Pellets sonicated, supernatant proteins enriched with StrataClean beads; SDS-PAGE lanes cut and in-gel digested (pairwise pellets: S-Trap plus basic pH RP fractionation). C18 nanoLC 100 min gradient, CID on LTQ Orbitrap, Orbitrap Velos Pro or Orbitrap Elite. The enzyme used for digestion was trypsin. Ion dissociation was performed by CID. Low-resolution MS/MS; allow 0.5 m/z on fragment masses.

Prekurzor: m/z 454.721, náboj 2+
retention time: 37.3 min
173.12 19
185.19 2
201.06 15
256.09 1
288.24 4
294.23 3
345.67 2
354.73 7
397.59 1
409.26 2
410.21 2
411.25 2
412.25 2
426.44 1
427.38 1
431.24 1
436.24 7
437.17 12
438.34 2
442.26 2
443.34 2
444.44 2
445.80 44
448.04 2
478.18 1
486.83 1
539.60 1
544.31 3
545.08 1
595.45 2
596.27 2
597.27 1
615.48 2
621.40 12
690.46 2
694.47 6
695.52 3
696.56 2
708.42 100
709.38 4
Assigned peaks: y2 +FK (294.23), y3 +D (409.26), y5 +PD (621.40), y6 +S (708.42), y6^2 (354.73), b2 +SI (201.06), b3 +S (288.24), y6-H2O^2 (345.67), a2 (173.12), p-H2O^2 (445.80), y6+i (709.38)
Match: SISPDDFK (98%)
Monoisotopic mass: 907.4287 Da; Bonds covered: 4 of 7; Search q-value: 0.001; Source protein: Threonine--tRNA ligase (thrS, A0A1M6AUL9); Protein positions: 52-59; Organism: Butyrivibrio fibrisolvens; Precursor neutral mass: 907.427 Da; Order taken from the database: S1-I2, P4-D5, F7-K8